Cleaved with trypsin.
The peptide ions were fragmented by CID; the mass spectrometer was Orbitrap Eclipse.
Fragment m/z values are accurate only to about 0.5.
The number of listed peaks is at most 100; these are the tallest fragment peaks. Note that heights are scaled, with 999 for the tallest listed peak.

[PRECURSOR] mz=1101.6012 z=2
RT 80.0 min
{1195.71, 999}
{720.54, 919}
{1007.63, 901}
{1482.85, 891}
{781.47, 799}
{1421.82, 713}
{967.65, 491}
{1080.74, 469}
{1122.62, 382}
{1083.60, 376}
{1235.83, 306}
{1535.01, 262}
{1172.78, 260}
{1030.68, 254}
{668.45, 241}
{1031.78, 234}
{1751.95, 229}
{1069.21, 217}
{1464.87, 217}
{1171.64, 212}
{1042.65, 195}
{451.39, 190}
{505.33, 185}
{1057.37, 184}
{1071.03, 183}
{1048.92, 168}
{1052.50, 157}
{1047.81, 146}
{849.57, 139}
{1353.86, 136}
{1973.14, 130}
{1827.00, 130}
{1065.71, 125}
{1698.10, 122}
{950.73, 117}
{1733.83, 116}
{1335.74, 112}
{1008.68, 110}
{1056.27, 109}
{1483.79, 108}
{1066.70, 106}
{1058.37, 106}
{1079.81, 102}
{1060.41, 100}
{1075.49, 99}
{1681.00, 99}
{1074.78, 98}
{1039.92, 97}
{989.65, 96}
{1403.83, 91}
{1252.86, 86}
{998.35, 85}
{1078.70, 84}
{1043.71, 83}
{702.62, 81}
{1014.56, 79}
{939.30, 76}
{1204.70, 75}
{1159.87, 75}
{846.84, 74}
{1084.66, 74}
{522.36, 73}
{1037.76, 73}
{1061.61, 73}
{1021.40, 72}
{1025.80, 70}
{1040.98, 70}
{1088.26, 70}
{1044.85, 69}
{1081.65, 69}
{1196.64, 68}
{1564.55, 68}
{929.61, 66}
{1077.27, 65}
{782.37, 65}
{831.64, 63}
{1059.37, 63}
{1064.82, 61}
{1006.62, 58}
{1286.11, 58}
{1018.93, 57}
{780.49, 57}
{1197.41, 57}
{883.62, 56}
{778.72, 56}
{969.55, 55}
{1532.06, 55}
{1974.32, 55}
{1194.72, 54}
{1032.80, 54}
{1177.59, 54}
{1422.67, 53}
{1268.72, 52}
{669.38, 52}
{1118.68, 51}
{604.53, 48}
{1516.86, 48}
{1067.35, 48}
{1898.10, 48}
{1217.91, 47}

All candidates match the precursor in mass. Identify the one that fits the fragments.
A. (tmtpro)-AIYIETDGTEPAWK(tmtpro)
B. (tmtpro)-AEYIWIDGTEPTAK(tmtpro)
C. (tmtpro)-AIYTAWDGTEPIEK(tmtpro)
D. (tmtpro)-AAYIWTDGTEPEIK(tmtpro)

Candidate B, (tmtpro)-AEYIWIDGTEPTAK(tmtpro).

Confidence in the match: 0.99
Marked peaks:
| m/z | ion |
|---|---|
| 1195.71 | b7 |
| 720.54 | y4 |
| 1007.63 | y7 |
| 1482.85 | b10 |
| 781.47 | b4 |
| 1421.82 | y10 |
| 967.65 | b5 |
| 1080.74 | b6 |
| 1122.62 | y8 |
| 1235.83 | y9 |
| 1535.01 | y11 |
| 668.45 | b3 |
| 1751.95 | b13 |
| 1464.87 | b10-H2O |
| 451.39 | y1 |
| 505.33 | b2 |
| 849.57 | y5 |
| 1353.86 | b9 |
| 1827.00 | y13 |
| 1698.10 | y12 |
| 950.73 | y6 |
| 1335.74 | b9-H2O |
| 1008.68 | y7 isotope |
| 1483.79 | b10 isotope |
| 1681.00 | b12 or y12-NH3 |
| 989.65 | y7-H2O |
| 1403.83 | y10-H2O |
| 1252.86 | b8 |
| 702.62 | y10-H2O²⁺ or y4-H2O |
| 522.36 | y2 |
| 1081.65 | b6 isotope |
| 1196.64 | b7 isotope |
| 782.37 | b4 isotope |
| 831.64 | y5-H2O |
| 1177.59 | b7-H2O |
| 1422.67 | y10 isotope |
| 669.38 | b3 isotope |
| 1516.86 | y11-H2O |